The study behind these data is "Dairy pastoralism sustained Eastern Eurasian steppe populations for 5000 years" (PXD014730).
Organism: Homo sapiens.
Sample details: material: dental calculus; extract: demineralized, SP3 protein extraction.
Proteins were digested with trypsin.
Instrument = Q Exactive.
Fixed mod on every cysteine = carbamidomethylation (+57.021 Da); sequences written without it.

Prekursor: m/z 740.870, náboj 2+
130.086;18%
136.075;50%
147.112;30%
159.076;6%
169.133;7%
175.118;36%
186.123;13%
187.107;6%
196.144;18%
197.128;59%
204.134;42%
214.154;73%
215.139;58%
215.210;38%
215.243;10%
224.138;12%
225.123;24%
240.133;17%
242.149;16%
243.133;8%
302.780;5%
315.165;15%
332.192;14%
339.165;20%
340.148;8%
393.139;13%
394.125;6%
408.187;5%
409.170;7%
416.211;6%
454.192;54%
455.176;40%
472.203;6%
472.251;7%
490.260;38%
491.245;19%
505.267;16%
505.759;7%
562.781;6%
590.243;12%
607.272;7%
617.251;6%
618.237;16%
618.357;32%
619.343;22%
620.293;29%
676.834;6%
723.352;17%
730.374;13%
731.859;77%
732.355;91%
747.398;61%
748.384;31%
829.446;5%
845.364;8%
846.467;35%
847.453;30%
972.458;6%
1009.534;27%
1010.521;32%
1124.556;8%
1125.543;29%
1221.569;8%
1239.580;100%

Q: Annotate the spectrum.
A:
y1	147.112
y2	204.134
y3	332.192
y5	490.260
y6	618.357
y7	747.398
y8	846.467
y9	1009.534
y9++	505.267
y10	1124.556
y10++	562.781
y11	1239.580
y11++	620.293
y12++	676.834
b2	242.149
b4	472.203
y1-NH3	130.086
y2-H2O	186.123
y2-NH3	187.107
y3-NH3	315.165
y4-NH3	416.211
y5-H2O	472.251
y7-NH3	730.374
y8-NH3	829.446
y11-H2O	1221.569
b2-H2O	224.138
b2-NH3	225.123
b3-H2O	339.165
b3-NH3	340.148
b4-H2O	454.192
b4-NH3	455.176
b5-H2O	617.251
b5-NH3	618.237
b7-H2O	845.364
a2	214.154
precursor-H2O++	731.859
precursor-NH3++	732.355
int GT	159.076
int N[+0.9840]DY	394.125
imm Y	136.075

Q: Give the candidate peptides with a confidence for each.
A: QIN[+0.9840]DYVEKGTQGK 0.99

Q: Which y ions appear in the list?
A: y1, y2, y3, y5, y6, y7, y8, y9, y10, y11 and y12.

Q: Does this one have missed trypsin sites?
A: The peptide has 1, after K8.

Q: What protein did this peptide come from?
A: Alpha-1-antitrypsin (SERPINA1, P01009), residues 180 to 192.